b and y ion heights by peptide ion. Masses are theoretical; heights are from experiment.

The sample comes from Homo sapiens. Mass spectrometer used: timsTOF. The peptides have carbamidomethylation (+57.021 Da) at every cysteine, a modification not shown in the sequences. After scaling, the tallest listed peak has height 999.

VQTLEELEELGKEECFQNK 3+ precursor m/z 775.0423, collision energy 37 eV
<peaks>
329.182 | 483 = b(3)
389.214 | 945 = y(3)
626.803 | 999 = y(10) 2+
691.324 | 967 = y(11) 2+
696.313 | 215 = y(5)
700.351 | 462 = b(6)
812.388 | 924 = y(13) 2+
825.356 | 290 = y(6)
876.909 | 107 = y(14) 2+
941.430 | 677 = y(15) 2+
954.399 | 634 = y(7)
997.972 | 687 = y(16) 2+
1048.496 | 763 = y(17) 2+
1139.515 | 795 = y(9)
1381.642 | 838 = y(11)
</peaks>

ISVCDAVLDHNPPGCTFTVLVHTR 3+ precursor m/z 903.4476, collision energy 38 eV
<peaks>
460.222 | 316 = b(4)
512.294 | 416 = y(4)
575.249 | 383 = b(5)
612.788 | 558 = b(11) 2+
625.378 | 375 = y(5)
661.314 | 158 = b(12) 2+
724.446 | 533 = y(6)
738.351 | 491 = b(14) 2+
742.888 | 416 = y(13) 2+
825.494 | 450 = y(7)
868.438 | 758 = y(15) 2+
1032.028 | 458 = y(18) 2+
1067.547 | 433 = y(19) 2+
1125.060 | 233 = y(20) 2+
1205.076 | 999 = y(21) 2+
1254.610 | 333 = y(22) 2+
</peaks>

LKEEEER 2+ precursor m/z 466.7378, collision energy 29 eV
<peaks>
304.162 | 126 = y(2)
371.229 | 49 = b(3)
433.204 | 313 = y(3)
500.271 | 120 = b(4)
562.247 | 233 = y(4)
691.289 | 999 = y(5)
819.384 | 506 = y(6)
</peaks>

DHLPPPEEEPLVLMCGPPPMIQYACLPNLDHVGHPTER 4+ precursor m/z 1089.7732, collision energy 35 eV
<peaks>
253.093 | 795 = b(2)
366.177 | 885 = b(3)
627.804 | 560 = b(11) 2+
639.321 | 386 = y(5)
677.338 | 923 = b(12) 2+
733.880 | 999 = b(13) 2+
799.400 | 636 = b(14) 2+
879.415 | 583 = b(15) 2+
907.926 | 545 = b(16) 2+
1044.463 | 68 = b(9)
1271.620 | 643 = y(22) 2+
1300.131 | 628 = y(23) 2+
1380.146 | 515 = y(24) 2+
1502.208 | 310 = y(26) 2+
</peaks>

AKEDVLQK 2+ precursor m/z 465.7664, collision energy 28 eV
<peaks>
275.171 | 642 = y(2)
329.182 | 803 = b(3)
388.255 | 999 = y(3)
444.209 | 562 = b(4)
487.324 | 518 = y(4)
543.277 | 500 = b(5)
731.393 | 455 = y(6)
784.420 | 518 = b(7)
</peaks>

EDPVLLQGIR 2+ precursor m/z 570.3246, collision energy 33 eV
<peaks>
288.203 | 814 = y(2)
342.130 | 304 = b(3)
441.198 | 86 = b(4)
473.283 | 628 = y(4)
554.282 | 233 = b(5)
586.367 | 599 = y(5)
667.366 | 200 = b(6)
699.451 | 999 = y(6)
798.520 | 333 = y(7)
895.572 | 647 = y(8)
965.530 | 342 = b(9)
</peaks>